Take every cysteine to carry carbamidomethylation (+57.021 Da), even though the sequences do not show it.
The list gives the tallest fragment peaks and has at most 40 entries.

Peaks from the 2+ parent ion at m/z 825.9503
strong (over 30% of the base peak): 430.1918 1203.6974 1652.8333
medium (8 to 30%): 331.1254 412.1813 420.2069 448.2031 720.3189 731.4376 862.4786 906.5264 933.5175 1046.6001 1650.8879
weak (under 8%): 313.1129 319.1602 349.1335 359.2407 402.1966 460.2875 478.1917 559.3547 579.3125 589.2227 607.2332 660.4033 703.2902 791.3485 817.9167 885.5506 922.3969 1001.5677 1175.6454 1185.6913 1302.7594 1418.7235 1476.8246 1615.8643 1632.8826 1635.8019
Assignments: 319.16 is y3; 579.31 is y5; 906.53 is y7; 1203.70 is y10; 1302.76 is y11; 1476.82 is y13; 349.13 is b4; 448.20 is b5; 1185.69 is y10-H2O; 331.13 is b4-H2O; 430.19 is b5-H2O; 420.21 is a5; 1650.89 is prec
Candidate: SSSSVPTVK(+86.04)LFIDGK
Match confidence: 40%
Observed mass: 1649.886 Da

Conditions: Species sampled: Mus musculus. The enzyme used for digestion was trypsin. The experiment used timsTOF Pro as its mass spectrometer. Fragment m/z values are singly charged equivalents where a charge could be assigned, and as recorded otherwise.